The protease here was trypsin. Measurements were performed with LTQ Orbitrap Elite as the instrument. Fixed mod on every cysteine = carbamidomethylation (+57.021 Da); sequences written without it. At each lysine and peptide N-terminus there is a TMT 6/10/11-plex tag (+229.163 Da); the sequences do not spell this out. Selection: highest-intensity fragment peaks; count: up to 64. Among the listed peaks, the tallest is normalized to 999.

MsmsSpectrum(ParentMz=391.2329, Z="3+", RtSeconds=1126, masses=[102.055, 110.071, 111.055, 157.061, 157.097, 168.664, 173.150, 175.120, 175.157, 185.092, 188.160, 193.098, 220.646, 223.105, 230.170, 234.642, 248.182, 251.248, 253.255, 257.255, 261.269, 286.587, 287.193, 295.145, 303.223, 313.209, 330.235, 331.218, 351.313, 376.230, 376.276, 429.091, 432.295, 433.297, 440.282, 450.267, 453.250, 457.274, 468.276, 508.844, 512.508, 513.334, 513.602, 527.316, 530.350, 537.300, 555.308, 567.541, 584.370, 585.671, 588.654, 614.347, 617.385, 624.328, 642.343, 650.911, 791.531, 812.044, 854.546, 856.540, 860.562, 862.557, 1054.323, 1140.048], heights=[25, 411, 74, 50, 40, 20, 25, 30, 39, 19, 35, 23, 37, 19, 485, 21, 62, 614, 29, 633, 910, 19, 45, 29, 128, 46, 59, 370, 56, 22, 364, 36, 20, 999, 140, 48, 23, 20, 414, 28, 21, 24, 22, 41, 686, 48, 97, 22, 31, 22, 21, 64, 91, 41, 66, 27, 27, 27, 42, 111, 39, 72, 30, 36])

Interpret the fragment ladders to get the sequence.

Neutral precursor mass: 1170.677 Da, from m/z 391.2329 at charge 3+.

y series from the C-terminal end, starting value H2O + H+ (19.018):
y1 376.276: +357.258 = K(+229.16)
y2 433.297: +57.021 = G
y3 530.350: +97.053 = P
y4 617.385: +87.035 = S
From the last y ion up to MH+: 554.30 = a gap, not read here

b series from the N-terminal end, starting value H+ (1.007):
b1 331.218: +330.211 = T with the terminal +229.16
b2 468.276: +137.058 = H
b3 555.308: +87.032 = S
b4 642.343: +87.035 = S
Subtracting water and the last b ion from MH+: 511.33 = a gap, not read here

The peptide THSSPGK is the match, with a theoretical mass of 1170.676 Da.

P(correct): 99%
Identified fragments: 376.276 y1+; 433.297 y2+; 530.350 y3+; 617.385 y4+; 331.218 b1+; 468.276 b2+; 234.642 b2++; 555.308 b3+; 642.343 b4+; 450.267 b2-H2O+; 537.300 b3-H2O+; 624.328 b4-H2O+; 303.223 a1+; 440.282 a2+; 527.316 a3+; 614.347 a4+; 157.097 internal-SP-CO; 185.092 internal-SP; 110.071 immonium H; 230.170 tag ion